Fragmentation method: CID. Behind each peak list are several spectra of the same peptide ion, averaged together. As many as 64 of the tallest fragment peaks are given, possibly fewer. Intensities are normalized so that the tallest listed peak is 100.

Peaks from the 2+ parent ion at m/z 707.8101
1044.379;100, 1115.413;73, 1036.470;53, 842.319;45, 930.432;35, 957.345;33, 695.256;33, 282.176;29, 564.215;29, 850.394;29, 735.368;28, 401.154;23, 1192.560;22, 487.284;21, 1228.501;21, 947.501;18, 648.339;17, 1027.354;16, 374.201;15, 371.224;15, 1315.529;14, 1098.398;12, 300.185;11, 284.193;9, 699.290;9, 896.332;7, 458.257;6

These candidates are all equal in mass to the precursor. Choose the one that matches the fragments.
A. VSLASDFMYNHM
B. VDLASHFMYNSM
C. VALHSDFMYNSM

The answer is A. A count of matched b and y ions gives 12 for A, 1 for B and 2 for C.

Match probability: 99%
Peak annotations: 282.176 [b3-H2O] | 300.185 [b3] | 371.224 [b4] | 401.154 [y3] | 458.257 [b5] | 564.215 [y4] | 695.256 [y5] | 699.290 [prec-NH3²⁺] | 842.319 [y6] | 957.345 [y7] | 1027.354 [y8-NH3] | 1044.379 [y8] | 1098.398 [y9-NH3] | 1115.413 [y9] | 1228.501 [y10] | 1315.529 [y11]